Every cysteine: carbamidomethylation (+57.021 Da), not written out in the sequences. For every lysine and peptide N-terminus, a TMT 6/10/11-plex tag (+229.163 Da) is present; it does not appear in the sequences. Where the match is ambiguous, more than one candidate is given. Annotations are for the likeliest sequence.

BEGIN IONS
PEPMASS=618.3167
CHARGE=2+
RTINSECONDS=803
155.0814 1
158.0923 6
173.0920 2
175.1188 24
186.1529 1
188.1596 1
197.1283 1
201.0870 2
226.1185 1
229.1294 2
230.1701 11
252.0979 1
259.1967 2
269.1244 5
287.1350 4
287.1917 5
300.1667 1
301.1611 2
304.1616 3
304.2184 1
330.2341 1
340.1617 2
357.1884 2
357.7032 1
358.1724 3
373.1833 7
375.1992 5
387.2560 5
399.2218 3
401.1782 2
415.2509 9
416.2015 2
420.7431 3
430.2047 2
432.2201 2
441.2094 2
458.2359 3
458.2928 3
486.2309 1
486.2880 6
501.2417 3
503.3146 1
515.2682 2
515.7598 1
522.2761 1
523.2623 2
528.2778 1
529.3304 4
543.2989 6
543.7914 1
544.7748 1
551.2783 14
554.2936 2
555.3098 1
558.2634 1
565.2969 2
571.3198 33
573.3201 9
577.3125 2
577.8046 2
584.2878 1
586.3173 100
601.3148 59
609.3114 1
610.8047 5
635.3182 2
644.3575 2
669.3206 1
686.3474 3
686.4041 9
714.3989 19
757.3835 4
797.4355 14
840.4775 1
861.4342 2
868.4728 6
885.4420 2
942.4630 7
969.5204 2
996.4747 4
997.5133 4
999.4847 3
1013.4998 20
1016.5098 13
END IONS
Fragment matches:
ion	m/z
y1 +R	175.1188
y2 +E	304.1616
y3 +A	375.1992
y5 +LM(+15.99)	635.3182
b1 +G	287.1917
b2 +Q	415.2509
b3 +A	486.2880
b4 +D	601.3148
b5 +L	714.3989
b6 +M(+15.99)	861.4342
y1-NH3	158.0923
y2-NH3	287.1350
y3-H2O	357.1884
y3-NH3	358.1724
y4-CH4SO	458.2359
y5-CH4SO	571.3198
y6-CH4SO	686.3474
y7-CH4SO	757.3835
y8-CH4SO	885.4420
b4-NH3	584.2878
b6-CH4SO	797.4355
b7-CH4SO	868.4728
b8-CH4SO	997.5133
a1	259.1967
a2	387.2560
a3	458.2928
a4	573.3201
a5	686.4041
precursor-CH4SO++	586.3173
precursor-H2O++	609.3114
cleaved tag	230.1701
Peptide call: GQADLM(+15.99)AER
Estimated confidence: 99%
Elemental formula: C47[13C]4H87N14[15N]O18S | Calculated monoisotopic mass: 1234.6179 Da | Mass error: +0.8 ppm | From protein: Synaptic vesicle glycoprotein 2B (Sv2b, Q63564) | Protein positions: 76-84 | Taxon: Rattus norvegicus | Precursor neutral mass: 1234.619 Da

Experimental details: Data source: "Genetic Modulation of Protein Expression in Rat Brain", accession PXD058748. In terms of species, the sample is from Rattus norvegicus. Experimental condition: material: whole brain. Cleaved with trypsin. Fragmentation was carried out by HCD, with Orbitrap Fusion as the instrument.